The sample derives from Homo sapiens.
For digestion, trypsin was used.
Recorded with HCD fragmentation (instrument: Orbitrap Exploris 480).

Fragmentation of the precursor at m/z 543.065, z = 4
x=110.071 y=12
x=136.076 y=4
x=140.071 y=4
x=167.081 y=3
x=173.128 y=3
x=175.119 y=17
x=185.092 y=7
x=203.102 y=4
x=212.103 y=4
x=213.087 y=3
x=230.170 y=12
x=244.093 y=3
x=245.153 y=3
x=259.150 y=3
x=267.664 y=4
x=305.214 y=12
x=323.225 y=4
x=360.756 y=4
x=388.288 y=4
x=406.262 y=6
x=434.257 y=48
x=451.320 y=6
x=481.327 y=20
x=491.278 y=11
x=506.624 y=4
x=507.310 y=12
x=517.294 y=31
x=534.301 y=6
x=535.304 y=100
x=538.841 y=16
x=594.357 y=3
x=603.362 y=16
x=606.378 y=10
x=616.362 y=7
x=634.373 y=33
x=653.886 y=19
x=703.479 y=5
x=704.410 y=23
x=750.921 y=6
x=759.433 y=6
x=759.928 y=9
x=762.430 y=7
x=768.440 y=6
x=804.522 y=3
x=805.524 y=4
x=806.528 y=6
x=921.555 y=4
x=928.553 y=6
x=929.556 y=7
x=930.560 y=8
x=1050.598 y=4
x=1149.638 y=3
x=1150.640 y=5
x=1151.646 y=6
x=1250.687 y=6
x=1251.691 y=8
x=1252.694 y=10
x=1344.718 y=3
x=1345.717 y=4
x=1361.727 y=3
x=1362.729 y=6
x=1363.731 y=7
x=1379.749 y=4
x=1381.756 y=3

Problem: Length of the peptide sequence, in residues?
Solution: The peptide is 13 residues long.

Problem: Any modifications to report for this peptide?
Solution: Yes, it has a TMTpro tag on the N-terminus and a TMTpro tag on K12.

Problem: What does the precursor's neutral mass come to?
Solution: 2168.231 Da, i.e. (m/z − 1.00728) × 4.

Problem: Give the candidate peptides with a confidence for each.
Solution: (+304.21)-ETVQTTEDQILK(+304.21)R
Conf.: 99%
Could also be: none

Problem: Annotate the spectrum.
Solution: 535.304 (b2) | 434.257 (b1) | 634.373 (b3) | 517.294 (b2-H2O) | 704.410 (y9++) | 481.327 (y5++) | 653.886 (y8++) | 175.119 (y1) | 603.362 (y7++) | 538.841 (y6++) | 507.310 (a2) | 305.214 (intact tag) | 606.378 (a3) | 759.928 (y10-NH3++) | 762.430 (b4) | 616.362 (b3-H2O) | 185.092 (int TT-H2O) | 406.262 (a1) | 768.440 (y10++) | 759.433 (y10-H2O++) | 703.479 (y3-NH3) | 203.102 (int TT) | 360.756 (y3++) | 594.357 (y7-H2O++) | 244.093 (int DQ)